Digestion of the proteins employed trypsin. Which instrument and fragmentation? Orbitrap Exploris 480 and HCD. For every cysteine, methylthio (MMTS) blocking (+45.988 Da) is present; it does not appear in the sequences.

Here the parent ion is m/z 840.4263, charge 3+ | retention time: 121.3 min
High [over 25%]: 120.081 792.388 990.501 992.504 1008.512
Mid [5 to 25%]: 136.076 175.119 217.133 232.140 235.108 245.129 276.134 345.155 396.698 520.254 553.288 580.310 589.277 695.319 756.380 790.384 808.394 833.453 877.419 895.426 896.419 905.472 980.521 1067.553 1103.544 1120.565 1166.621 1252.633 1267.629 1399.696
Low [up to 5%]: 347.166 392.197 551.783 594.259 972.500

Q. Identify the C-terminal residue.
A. Residue: arginine (R).

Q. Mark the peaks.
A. 120.081 = immonium F | 136.076 = immonium Y | 175.119 = y1 | 217.133 = internal-PF-CO | 245.129 = internal-PF | 276.134 = internal-FQ | 392.197 = internal-PFF | 396.698 = y6++ | 520.254 = internal-PFFQ | 551.783 = y9-H2O++ | 553.288 = b10++ | 580.310 = y4 | 594.259 = b5 | 756.380 = y12++ | 790.384 = b7-H2O | 792.388 = y6 | 808.394 = b7 | 877.419 = b8-H2O | 895.426 = b8 | 905.472 = y7 | 980.521 = a9 | 990.501 = b9-H2O | 992.504 = y8 | 1008.512 = b9 | 1103.544 = y9-NH3 | 1120.565 = y9 | 1252.633 = b11 | 1267.629 = y10 | 1399.696 = b12

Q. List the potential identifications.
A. NQDVHTISLPFFQSLPDYLER
Chance of being right: 99%
Lower-ranked matches: -

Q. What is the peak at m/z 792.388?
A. The peak at m/z 792.388 is y6: the last 6 residues (PDYLER), charge 1+.